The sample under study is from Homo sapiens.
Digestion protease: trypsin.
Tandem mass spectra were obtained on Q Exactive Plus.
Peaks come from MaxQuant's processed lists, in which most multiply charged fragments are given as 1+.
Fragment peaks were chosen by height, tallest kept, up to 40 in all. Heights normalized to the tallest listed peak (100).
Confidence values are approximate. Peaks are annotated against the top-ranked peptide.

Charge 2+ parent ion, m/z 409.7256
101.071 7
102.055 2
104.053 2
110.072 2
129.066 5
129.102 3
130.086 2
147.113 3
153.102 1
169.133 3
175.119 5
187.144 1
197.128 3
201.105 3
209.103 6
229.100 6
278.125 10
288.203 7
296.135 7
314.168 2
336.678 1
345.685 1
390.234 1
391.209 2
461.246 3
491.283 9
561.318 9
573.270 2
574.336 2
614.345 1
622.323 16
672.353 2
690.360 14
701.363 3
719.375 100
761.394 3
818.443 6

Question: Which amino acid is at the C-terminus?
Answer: Residue: lysine (K).

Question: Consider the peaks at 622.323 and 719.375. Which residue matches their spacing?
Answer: Gap of 97.052 observed, consistent with residue mass 97.053 for proline (P).

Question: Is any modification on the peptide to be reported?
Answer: No, none to report.

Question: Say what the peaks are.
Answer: y1 = 147.113, y4 = 390.234, y5 = 491.283, y6 = 622.323, y7 = 719.375, b2 = 197.128, b6 = 573.270, y1-H2O = 129.102, y1-NH3 = 130.086, y7-H2O = 701.363, a2 = 169.133, prec = 818.443, PM-CO internal = 201.105, PM internal = 229.100, immonium M = 104.053

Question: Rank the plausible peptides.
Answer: VPMTSGVK
Estimated probability: 0.99